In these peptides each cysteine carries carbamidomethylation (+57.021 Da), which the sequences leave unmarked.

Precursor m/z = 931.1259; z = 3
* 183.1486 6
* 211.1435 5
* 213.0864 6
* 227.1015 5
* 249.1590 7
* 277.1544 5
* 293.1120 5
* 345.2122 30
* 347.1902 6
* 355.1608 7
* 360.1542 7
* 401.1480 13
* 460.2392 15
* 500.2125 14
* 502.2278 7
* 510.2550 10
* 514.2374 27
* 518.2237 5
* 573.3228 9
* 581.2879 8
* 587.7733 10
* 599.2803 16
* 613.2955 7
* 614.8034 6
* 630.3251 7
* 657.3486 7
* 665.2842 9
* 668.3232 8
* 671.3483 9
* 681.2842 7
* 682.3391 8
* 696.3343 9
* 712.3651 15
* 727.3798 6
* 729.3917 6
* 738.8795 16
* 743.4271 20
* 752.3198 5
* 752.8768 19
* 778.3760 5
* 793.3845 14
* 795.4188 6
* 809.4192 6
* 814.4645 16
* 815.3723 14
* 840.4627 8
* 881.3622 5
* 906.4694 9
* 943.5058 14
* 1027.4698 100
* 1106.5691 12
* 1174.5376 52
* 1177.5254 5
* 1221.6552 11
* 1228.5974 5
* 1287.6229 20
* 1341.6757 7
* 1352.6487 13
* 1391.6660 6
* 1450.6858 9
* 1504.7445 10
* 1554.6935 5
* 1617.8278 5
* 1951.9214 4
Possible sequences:
1. IPGMDVVKPEGAFYIFPDFSAYAEK (99%)
Molecular formula: C133H191N27O37S
Precursor mass error: -2.0 ppm
Backbone bonds with an ion: 12 of 24
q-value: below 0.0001
Protein match: Probable aspartate/prephenate aminotransferase (aspC, O67781)
Position in protein: 314-338
Protein's organism: Aquifex aeolicus
Precursor neutral mass: 2790.356 Da
Stretches of unproven order: I1-P2, G3-V6, P9-F13, P17-F19, A23-K25
Identified fragments:
* 183.1486 6 a2
* 211.1435 5 b2
* 213.0864 6 int PD
* 227.1015 5 int PE
* 249.1590 7 int YI-CO
* 277.1544 5 int YI
* 293.1120 5 unassigned
* 345.2122 30 unassigned
* 347.1902 6 y3
* 355.1608 7 int PEGA
* 360.1542 7 int FPD
* 401.1480 13 int PGMD
* 460.2392 15 unassigned
* 500.2125 14 int PGMDV
* 502.2278 7 int PEGAF
* 510.2550 10 y4
* 514.2374 27 unassigned
* 518.2237 5 int PDFSA
* 573.3228 9 unassigned
* 581.2879 8 y5
* 587.7733 10 y10++
* 599.2803 16 int PGMDVV
* 613.2955 7 b6
* 614.8034 6 unassigned
* 630.3251 7 unassigned
* 657.3486 7 unassigned
* 665.2842 9 unassigned
* 668.3232 8 y6
* 671.3483 9 b13++
* 681.2842 7 int PDFSAY
* 682.3391 8 unassigned
* 696.3343 9 unassigned
* 712.3651 15 b7
* 727.3798 6 unassigned
* 729.3917 6 unassigned
* 738.8795 16 unassigned
* 743.4271 20 unassigned
* 752.3198 5 unassigned
* 752.8768 19 b14++
* 778.3760 5 unassigned
* 793.3845 14 unassigned
* 795.4188 6 unassigned
* 809.4192 6 b15++
* 814.4645 16 unassigned
* 815.3723 14 unassigned
* 840.4627 8 b8
* 881.3622 5 unassigned
* 906.4694 9 unassigned
* 943.5058 14 unassigned
* 1027.4698 100 y9
* 1106.5691 12 unassigned
* 1174.5376 52 y10
* 1177.5254 5 unassigned
* 1221.6552 11 unassigned
* 1228.5974 5 unassigned
* 1287.6229 20 y11
* 1341.6757 7 b13
* 1352.6487 13 unassigned
* 1391.6660 6 unassigned
* 1450.6858 9 y12
* 1504.7445 10 b14
* 1554.6935 5 unassigned
* 1617.8278 5 b15
* 1951.9214 4 y17
Probably mixed in: GVSWGFNAATGEYVDMYEAGIIDPTK (3+), giving 345.2122 (y3), 460.2392 (y4), 573.3228 (y5), 743.4271 (y7), 814.4645 (y8), 943.5058 (y9), 1106.5691 (y10), 1177.5254 (b12)

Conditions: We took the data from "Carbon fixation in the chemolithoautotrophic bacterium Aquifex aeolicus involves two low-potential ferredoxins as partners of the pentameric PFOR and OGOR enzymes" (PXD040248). The sample comes from Aquifex aeolicus. Conditions of this sample: strain: VF5; material: cells; medium: SME mineral medium with thiosulfate under H2/CO2; time: late exponential phase; extract: total protein extract (5% SDS), S-Trap digestion. Digestion enzyme: trypsin. Tandem mass spectra were obtained on Q Exactive by means of HCD fragmentation.